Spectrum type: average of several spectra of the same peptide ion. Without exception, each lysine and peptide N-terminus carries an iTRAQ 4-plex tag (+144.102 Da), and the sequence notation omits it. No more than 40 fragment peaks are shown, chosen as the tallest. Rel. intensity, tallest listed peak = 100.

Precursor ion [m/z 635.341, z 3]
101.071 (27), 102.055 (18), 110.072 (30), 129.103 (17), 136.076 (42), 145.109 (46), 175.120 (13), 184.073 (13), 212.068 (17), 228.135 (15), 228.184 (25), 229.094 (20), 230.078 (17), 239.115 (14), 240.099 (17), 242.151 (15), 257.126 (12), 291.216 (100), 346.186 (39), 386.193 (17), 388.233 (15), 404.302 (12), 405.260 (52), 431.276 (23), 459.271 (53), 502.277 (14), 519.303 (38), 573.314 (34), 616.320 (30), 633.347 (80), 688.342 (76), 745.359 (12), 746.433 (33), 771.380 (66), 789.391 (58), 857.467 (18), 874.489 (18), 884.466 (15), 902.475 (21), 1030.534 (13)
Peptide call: SNINDTLQQINNNK
Probability correct: 0.99
PTMs: only the fixed ones
Elemental formula: C73[13C]6H134N24[15N]2O28
Calculated mass: 1903.0003 Da
Share of listed intensity explained: 79%
Backbone bonds with an ion: 12 of 13
Order not fixed by the main ion series: S1-N2
Peak labels: [(291.216, "y1 +K"), (405.260, "y2 +N"), (519.303, "y3 +N"), (633.347, "y4 +N"), (746.433, "y5 +I"), (874.489, "y6 +Q"), (346.186, "b2 +SN"), (459.271, "b3 +I"), (573.314, "b4 +N"), (688.342, "b5 +D"), (789.391, "b6 +T"), (902.475, "b7 +L"), (1030.534, "b8 +Q"), (388.233, "y2-NH3"), (502.277, "y3-NH3"), (616.320, "y4-NH3"), (857.467, "y6-NH3"), (771.380, "b6-H2O"), (884.466, "b7-H2O"), (431.276, "a3"), (228.135, "int(NI)"), (229.094, "int(NN)"), (230.078, "int(ND)"), (242.151, "int(LQ)"), (257.126, "int(QQ)"), (101.071, "imm. Q"), (145.109, "whole tag")]

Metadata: The biological source of the sample is Plasmodium falciparum. Fragmented using HCD.